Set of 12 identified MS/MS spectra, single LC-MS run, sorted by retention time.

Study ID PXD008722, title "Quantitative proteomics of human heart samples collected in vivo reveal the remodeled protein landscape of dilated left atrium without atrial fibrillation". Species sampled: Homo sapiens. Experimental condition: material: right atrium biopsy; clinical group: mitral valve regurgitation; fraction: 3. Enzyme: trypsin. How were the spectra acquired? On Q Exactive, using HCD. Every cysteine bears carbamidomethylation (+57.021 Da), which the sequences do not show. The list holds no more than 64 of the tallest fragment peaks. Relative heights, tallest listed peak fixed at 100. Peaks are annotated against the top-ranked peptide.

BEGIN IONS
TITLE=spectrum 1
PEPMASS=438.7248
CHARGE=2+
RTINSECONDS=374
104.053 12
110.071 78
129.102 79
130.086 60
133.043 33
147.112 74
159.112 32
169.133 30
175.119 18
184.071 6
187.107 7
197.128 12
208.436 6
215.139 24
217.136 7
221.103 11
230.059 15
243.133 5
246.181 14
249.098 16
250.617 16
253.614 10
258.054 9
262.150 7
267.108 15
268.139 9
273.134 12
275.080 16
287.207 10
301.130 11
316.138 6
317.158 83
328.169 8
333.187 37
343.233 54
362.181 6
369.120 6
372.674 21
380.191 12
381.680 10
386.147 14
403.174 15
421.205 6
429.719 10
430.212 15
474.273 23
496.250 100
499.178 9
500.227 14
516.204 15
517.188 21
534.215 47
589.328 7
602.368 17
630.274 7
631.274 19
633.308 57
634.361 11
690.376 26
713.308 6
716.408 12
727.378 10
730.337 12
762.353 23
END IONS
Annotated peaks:
ion	m/z
y1 +K	147.112
y2 +V	246.181
y3 +P	343.233
y4 +M	474.273
y5 +K	602.368
y6 +N	716.408
b2 +CN	275.080
b3 +K	403.174
b4 +M	534.215
b5 +P	631.274
b5(2+)	316.138
b6 +V	730.337
y1-18	129.102
y1-17	130.086
b2-17	258.054
b3-17	386.147
b4-18	516.204
b4-17	517.188
b6-17	713.308
a1	133.043
prec-18(2+)	429.719
prec-17(2+)	430.212
internal MPV	328.169
M immonium	104.053
Candidate sequences:
- CNKMPVK (0.99)
Calculated mass: 875.4357 Da
Precursor mass error: -0.8 ppm
Organism: Homo sapiens
Neutral mass: 875.435 Da
Order not fixed by the main ion series: none

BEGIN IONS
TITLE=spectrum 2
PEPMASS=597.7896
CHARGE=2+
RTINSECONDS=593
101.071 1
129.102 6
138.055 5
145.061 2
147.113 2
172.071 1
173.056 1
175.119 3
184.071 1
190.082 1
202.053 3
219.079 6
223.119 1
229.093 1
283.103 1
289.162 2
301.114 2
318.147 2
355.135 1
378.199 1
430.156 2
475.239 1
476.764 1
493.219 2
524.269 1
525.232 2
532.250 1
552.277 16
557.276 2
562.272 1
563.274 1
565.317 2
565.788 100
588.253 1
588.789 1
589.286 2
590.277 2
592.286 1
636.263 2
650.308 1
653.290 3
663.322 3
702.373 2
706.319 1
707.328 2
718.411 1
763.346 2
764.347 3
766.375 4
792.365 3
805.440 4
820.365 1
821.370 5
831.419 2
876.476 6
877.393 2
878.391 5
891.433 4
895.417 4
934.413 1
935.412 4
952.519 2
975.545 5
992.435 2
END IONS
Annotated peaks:
ion	m/z
y1 +R	175.119
y4 +GCT	493.219
y5 +V	592.286
y6 +A	663.322
y7 +E	792.365
y8 +V	891.433
y9(2+) +R	524.269
b4	532.250
prec-64(2+)	565.788
Candidate sequences:
- M[+15.9949]RVEAVGCTR (0.90)
Calculated mass: 1193.5645 Da
Precursor mass error: +0.1 ppm
Organism: Homo sapiens
Neutral mass: 1193.565 Da
Order not fixed by the main ion series: G7-T9
Apparently also in the isolation window: AM[+15.9949]VASGSELGKK (2+, m/z 597.31): y1 147.113, b2 219.079, b3 318.147, y7 718.411, y8 805.440, y9 876.476, y10 975.545

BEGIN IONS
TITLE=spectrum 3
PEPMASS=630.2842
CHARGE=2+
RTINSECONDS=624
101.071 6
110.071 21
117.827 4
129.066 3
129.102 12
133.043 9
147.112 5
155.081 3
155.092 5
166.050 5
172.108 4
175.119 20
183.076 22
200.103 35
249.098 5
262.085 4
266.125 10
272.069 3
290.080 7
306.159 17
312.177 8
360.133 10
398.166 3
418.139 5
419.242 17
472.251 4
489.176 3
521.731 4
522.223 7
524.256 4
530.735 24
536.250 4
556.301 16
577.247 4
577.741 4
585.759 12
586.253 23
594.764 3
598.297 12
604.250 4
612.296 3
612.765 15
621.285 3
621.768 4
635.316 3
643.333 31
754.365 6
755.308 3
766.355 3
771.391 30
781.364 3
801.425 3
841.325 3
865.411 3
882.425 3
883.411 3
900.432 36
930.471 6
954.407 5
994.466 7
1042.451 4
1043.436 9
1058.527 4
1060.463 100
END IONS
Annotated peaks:
ion	m/z
y1 +R	175.119
y2 +M	306.159
y3 +L	419.242
y4 +H	556.301
y5 +S	643.333
y6 +Q	771.391
y7 +E	900.432
y8 +C	1060.463
y8(2+)	530.735
y9(2+) +Q	594.764
b2 +AQ	200.103
b3 +C	360.133
b4 +E	489.176
b7 +QSH	841.325
b8 +L	954.407
y6-17	754.365
y7-18	882.425
y7-17	883.411
y8-18	1042.451
y8-17	1043.436
y8-18(2+)	521.731
y8-17(2+)	522.223
y9-18(2+)	585.759
y9-17(2+)	586.253
b2-17	183.076
a2	172.108
prec-17(2+)	621.768
internal CE-28	262.085
internal CE-18	272.069
internal CE	290.080
internal QCE	418.139
Q immonium	101.071
H immonium	110.071
C(cam) immonium	133.043
Candidate sequences:
- AQCEQSHLMR (0.99)
Calculated mass: 1258.5547 Da
Precursor mass error: -0.7 ppm
Organism: Homo sapiens
Neutral mass: 1258.554 Da
Order not fixed by the main ion series: none

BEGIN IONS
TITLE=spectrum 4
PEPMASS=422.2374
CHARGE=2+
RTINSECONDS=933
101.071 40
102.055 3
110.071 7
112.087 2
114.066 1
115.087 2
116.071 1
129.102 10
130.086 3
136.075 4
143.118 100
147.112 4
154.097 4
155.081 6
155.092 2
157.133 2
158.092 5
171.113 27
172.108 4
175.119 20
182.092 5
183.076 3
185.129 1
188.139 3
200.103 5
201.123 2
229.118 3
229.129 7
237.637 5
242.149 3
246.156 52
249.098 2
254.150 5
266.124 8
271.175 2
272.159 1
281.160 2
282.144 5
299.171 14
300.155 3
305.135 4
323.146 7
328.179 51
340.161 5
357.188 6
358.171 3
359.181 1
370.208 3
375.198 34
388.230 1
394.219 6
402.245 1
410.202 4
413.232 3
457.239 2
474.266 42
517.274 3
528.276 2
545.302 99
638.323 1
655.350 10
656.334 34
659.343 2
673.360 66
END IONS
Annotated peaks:
ion	m/z
y1 +R	175.119
y2 +A	246.156
y3 +E	375.198
y4 +V	474.266
y4(2+)	237.637
y5 +A	545.302
y6 +Q	673.360
b2 +GL	171.113
b3 +Q	299.171
b4 +A	370.208
y1-17	158.092
y2-17	229.129
y3-18	357.188
y3-17	358.171
y4-17	457.239
y5-17	528.276
y6-18	655.350
y6-17	656.334
y6-18(2+)	328.179
b3-18	281.160
b3-17	282.144
a2	143.118
a3	271.175
prec-18(2+)	413.232
internal QA-28	172.108
internal QA	200.103
internal VE-28	201.123
internal VE	229.118
internal LQ	242.149
internal AVE	300.155
Q immonium	101.071
E immonium	102.055
R-17 immonium	112.087
Candidate sequences:
- GLQAVEAR (0.99)
Calculated mass: 842.4610 Da
Precursor mass error: -0.9 ppm
Organism: Homo sapiens
Neutral mass: 842.460 Da
Order not fixed by the main ion series: G1-L2

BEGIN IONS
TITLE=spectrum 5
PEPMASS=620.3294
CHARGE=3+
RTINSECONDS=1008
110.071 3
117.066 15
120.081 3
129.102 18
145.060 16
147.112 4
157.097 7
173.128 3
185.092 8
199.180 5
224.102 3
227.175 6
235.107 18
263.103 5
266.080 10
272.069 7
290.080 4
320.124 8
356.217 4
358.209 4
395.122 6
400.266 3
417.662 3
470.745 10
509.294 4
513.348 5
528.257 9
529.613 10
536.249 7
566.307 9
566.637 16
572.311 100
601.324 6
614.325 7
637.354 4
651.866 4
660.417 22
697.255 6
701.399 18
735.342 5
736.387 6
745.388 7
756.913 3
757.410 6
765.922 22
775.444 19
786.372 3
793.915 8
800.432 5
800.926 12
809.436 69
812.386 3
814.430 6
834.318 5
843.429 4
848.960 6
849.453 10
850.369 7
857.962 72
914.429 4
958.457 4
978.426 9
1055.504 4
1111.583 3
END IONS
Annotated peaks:
ion	m/z
y1 +K	147.112
y3 +RP	400.266
y4 +I	513.348
y5 +F	660.417
y6 +D	775.444
y8(2+) +NK	509.294
y10(2+) +RE	651.866
y11(2+) +V	701.399
y12(2+) +E	765.922
y13(2+) +S	809.436
y14(2+) +P	857.962
y14(3+)	572.311
y15(3+) +S	601.324
b2 +GS	145.060
y1-18	129.102
y12-18(2+)	756.913
y12-17(2+)	757.410
y13-18(2+)	800.432
y13-17(2+)	800.926
y14-18(2+)	848.960
y14-17(2+)	849.453
b3-18	224.102
a2	117.066
prec-18(3+)	614.325
internal SP-28	157.097
internal SP	185.092
internal DF-28	235.107
internal DF	263.103
F immonium	120.081
Candidate sequences:
- GSPSEVRENKDFIRPK (0.99)
Calculated mass: 1857.9697 Da
Precursor mass error: -1.8 ppm
Organism: Homo sapiens
Neutral mass: 1857.966 Da
Order not fixed by the main ion series: R7-E8, N9-K10, R14-P15

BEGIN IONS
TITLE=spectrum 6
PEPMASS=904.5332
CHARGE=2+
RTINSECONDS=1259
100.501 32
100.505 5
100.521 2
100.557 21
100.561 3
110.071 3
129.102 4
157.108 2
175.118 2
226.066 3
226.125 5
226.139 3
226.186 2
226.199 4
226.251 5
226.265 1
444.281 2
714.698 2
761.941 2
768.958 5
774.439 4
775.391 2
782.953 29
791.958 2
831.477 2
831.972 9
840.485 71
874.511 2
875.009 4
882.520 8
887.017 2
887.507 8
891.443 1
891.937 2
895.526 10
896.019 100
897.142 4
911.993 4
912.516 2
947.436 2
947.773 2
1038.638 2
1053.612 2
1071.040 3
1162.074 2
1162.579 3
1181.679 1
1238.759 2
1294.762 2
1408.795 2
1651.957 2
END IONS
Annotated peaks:
ion	m/z
y9	1038.638
y11 +TV	1238.759
y15	1651.957
b10	1053.612
b11 +Q	1181.679
b12 +L	1294.762
b13 +N	1408.795
b14(2+) +R	782.953
b15(2+) +P	831.477
y1-18	129.102
b14-17(2+)	774.439
prec-18(2+)	895.526
prec-17(2+)	896.019
Candidate sequences:
- RGKNNTVGLIQLNRPK (0.99)
Calculated mass: 1807.0540 Da
Precursor mass error: -1.2 ppm
Organism: Homo sapiens
Neutral mass: 1807.052 Da
Order not fixed by the main ion series: G2-N5, T6-V7, G8-I10

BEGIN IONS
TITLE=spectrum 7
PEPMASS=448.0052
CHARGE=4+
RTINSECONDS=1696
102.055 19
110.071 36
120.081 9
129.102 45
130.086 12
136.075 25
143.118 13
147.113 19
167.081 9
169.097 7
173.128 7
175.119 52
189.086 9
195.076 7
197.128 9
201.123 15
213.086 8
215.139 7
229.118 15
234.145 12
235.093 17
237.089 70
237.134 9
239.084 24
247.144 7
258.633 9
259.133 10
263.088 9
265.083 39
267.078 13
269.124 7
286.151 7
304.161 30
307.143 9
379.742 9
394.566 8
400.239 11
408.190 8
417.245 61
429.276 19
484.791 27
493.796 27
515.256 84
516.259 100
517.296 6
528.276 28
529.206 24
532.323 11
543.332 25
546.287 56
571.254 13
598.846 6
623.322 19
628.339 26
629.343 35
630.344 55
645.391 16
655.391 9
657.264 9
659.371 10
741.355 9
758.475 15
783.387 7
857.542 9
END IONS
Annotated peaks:
ion	m/z
y1 +R	175.119
y2 +E	304.161
y3 +L	417.245
y4 +E	546.287
y5 +L	659.371
b5	655.391
y2-18	286.151
y4-18	528.276
E immonium	102.055
H immonium	110.071
Y immonium	136.075
Candidate sequences:
- KYIIHKYPSLELER (0.90)
Calculated mass: 1787.9934 Da
Precursor mass error: -1.0 ppm
Organism: Homo sapiens
Neutral mass: 1787.992 Da
Order not fixed by the main ion series: K1-H5, K6-S9
Apparently also in the isolation window: EEVEVLKEQIK (3+, m/z 448.59): y1 147.113, y4 517.296, y5 645.391, y6 758.475, y7 857.542

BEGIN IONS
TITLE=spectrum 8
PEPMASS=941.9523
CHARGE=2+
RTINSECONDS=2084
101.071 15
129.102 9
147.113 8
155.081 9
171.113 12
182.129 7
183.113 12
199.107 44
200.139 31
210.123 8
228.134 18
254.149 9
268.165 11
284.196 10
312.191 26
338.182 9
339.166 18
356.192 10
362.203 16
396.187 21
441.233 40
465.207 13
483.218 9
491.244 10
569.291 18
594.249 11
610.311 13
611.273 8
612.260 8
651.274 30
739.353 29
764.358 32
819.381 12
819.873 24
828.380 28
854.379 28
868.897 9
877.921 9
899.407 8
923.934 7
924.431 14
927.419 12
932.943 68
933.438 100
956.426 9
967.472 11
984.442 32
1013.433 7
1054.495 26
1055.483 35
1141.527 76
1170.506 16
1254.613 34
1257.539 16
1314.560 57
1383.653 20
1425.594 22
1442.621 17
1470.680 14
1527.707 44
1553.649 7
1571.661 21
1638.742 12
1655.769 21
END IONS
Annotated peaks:
ion	m/z
y1 +K	147.113
y4 +FCR	610.311
y5 +E	739.353
y6 +D	854.379
y7 +I	967.472
y8 +S	1054.495
y9 +S	1141.527
y10 +I	1254.613
y11 +E	1383.653
y12 +S	1470.680
y13 +G	1527.707
y13(2+)	764.358
y14 +Q	1655.769
y14(2+)	828.380
y15(2+) +V	877.921
b2 +QV	228.134
b3 +Q	356.192
b15(2+)	868.897
y1-18	129.102
y14-17	1638.742
y14-18(2+)	819.381
y14-17(2+)	819.873
b2-18	210.123
b3-18	338.182
b3-17	339.166
b4-17	396.187
b5-17	483.218
b6-18	611.273
b6-17	612.260
b9-17	899.407
a1	101.071
a2	200.139
prec-18(2+)	932.943
prec-17(2+)	933.438
Candidate sequences:
- QVQGSEISSIDEFCRK (0.99)
Calculated mass: 1881.8891 Da
Precursor mass error: +0.5 ppm
Organism: Homo sapiens
Neutral mass: 1881.890 Da
Order not fixed by the main ion series: F13-R15

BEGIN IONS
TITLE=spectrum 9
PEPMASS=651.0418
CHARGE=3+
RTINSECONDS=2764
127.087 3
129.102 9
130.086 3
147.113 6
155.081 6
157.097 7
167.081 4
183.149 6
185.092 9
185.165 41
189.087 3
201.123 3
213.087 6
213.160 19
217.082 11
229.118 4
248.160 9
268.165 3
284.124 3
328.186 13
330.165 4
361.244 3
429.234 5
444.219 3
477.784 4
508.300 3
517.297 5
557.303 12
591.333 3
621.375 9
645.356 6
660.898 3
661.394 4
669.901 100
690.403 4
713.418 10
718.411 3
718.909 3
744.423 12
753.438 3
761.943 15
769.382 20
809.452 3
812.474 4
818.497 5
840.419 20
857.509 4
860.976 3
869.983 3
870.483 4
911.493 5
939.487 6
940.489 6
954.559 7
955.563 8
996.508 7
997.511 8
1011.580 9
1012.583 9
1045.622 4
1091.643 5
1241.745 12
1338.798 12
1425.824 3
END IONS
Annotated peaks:
ion	m/z
y1 +K	147.113
y2 +T	248.160
y3 +I	361.244
y5 +TE	591.333
y6 +V	690.403
y7 +K	818.497
y9 +NL	1045.622
y11 +PV	1241.745
y11(2+)	621.375
y12 +P	1338.798
y12(2+)	669.901
y13 +S	1425.824
y13(2+)	713.418
y14(2+) +P	761.943
y15(2+) +T	812.474
y16(2+) +D	869.983
b2 +VL	213.160
b3 +D	328.186
b4 +T	429.234
y1-18	129.102
y1-17	130.086
y12-18(2+)	660.898
y12-17(2+)	661.394
y14-17(2+)	753.438
y16-18(2+)	860.976
a2	185.165
internal PS-28	157.097
internal PS-18	167.081
internal PS	185.092
internal DT-28	189.087
internal VT	201.123
internal DT	217.082
internal LD	229.118
internal LDT	330.165
y16(2+) 13C	870.483
Candidate sequences:
- VLDTPSPPVNLKVTEITK (0.99)
Calculated mass: 1950.1037 Da
Precursor mass error: -0.1 ppm
Organism: Homo sapiens
Neutral mass: 1950.104 Da
Order not fixed by the main ion series: V1-L2, P8-V9, N10-L11, T14-E15

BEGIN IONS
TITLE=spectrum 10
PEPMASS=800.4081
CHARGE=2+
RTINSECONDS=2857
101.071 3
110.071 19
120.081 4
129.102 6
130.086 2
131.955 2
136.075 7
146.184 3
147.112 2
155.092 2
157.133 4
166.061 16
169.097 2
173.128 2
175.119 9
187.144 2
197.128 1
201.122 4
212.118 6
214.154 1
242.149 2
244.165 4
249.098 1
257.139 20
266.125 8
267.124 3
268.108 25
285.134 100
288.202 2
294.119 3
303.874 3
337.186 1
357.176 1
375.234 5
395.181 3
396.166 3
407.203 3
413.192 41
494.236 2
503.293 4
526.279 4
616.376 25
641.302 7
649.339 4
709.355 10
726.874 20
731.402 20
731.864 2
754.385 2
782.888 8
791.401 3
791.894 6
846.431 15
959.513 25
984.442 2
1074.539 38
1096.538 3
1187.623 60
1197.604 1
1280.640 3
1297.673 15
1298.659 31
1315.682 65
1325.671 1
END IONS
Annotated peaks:
ion	m/z
y1 +R	175.119
y2 +I	288.202
y3 +S	375.234
y4 +Q	503.293
y5 +L	616.376
y6 +D	731.402
y7 +D	846.431
y8 +I	959.513
y9 +D	1074.539
y10 +L	1187.623
y11 +Q	1315.682
y12(2+) +H	726.874
b2 +FH	285.134
b3 +Q	413.192
b4 +L	526.279
b5 +D	641.302
b6 +I	754.385
b8 +DD	984.442
y11-18	1297.673
y11-17	1298.659
y11-18(2+)	649.339
b2-18	267.124
b3-18	395.181
b3-17	396.166
a2	257.139
prec-18(2+)	791.401
prec-17(2+)	791.894
internal SI-28	173.128
internal SI	201.122
internal QL-28	214.154
internal QL	242.149
internal HQ	266.125
internal QLD	357.176
internal HQLD	494.236
Q immonium	101.071
H immonium	110.071
F immonium	120.081
Candidate sequences:
- FHQLDIDDLQSIR (0.99)
Calculated mass: 1598.8053 Da
Precursor mass error: -2.3 ppm
Neutral mass: 1598.802 Da
Order not fixed by the main ion series: none

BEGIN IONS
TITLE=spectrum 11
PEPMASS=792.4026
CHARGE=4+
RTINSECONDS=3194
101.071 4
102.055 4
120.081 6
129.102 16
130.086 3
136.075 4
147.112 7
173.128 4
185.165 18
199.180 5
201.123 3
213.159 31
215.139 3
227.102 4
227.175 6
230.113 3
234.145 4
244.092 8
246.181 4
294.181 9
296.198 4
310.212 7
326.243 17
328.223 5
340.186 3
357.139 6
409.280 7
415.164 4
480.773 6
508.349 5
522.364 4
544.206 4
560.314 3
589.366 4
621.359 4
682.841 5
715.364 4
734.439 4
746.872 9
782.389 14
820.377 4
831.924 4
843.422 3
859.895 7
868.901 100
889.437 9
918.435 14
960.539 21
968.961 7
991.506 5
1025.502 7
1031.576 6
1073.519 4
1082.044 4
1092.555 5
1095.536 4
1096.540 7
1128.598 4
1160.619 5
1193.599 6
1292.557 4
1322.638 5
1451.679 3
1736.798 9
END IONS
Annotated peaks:
ion	m/z
y1 +K	147.112
y2 +V	246.181
y5 +FLD	621.359
y6 +I	734.439
y8 +PE	960.539
y8(2+)	480.773
y9 +A	1031.576
y10 +E	1160.619
b13(2+)	682.841
b14(2+) +Q	746.872
b15(2+) +A	782.389
b16(2+) +V	831.924
b17(2+) +D	889.437
y1-18	129.102
y1-17	130.086
internal PEI	340.186
internal PEIFLD	715.364
Q immonium	101.071
E immonium	102.055
F immonium	120.081
Candidate sequences:
- [-17.0265]-QGASKPSRPTEEIQAVDTQEAPEIFLDVK (0.90)
Calculated mass: 3165.5830 Da
Precursor mass error: -0.5 ppm
Organism: Homo sapiens
Neutral mass: 3165.581 Da
Order not fixed by the main ion series: Q1-I13, T18-Q19, P22-E23, F25-D27

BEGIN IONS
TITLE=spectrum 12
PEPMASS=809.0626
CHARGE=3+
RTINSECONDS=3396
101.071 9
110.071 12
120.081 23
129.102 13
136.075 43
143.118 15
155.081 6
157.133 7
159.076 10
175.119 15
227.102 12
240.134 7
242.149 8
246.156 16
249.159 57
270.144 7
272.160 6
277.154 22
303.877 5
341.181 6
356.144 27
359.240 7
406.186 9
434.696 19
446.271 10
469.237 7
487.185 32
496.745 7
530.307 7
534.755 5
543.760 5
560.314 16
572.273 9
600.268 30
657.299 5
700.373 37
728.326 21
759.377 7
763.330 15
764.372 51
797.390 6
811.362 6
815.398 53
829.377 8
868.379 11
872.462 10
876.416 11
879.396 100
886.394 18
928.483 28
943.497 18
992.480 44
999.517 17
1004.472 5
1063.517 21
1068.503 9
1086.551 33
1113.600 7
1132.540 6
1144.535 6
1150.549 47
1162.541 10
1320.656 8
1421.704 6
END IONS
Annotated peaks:
ion	m/z
y1 +R	175.119
y2 +A	246.156
y3 +I	359.240
y4 +S	446.271
y5 +N	560.314
y7 +GM[+15.9949]	764.372
y8 +D	879.396
y9 +I	992.480
y9(2+)	496.745
y10 +A	1063.517
y11 +S	1150.549
y13 +GI	1320.656
y14 +T	1421.704
b2 +IY	277.154
b6	763.330
b7 +I	876.416
b8 +Q	1004.472
b10 +TG	1162.541
y7-64	700.373
y8-64	815.398
y9-64	928.483
y10-64	999.517
y11-64	1086.551
y11-18	1132.540
b10-18	1144.535
a2	249.159
internal TG	159.076
internal PE	227.102
internal IQ	242.149
internal TGI	272.160
internal PEE	356.144
internal PEEM	487.185
internal PEEMI	600.268
internal PEEMIQ	728.326
Q immonium	101.071
Y immonium	136.075
Candidate sequences:
- IYPEEMIQTGISAIDGM[+15.9949]NSIAR (0.99)
Calculated mass: 2424.1665 Da
Precursor mass error: -0.2 ppm
Organism: Homo sapiens
Neutral mass: 2424.166 Da
Order not fixed by the main ion series: I1-Y2, P3-M6, G16-M17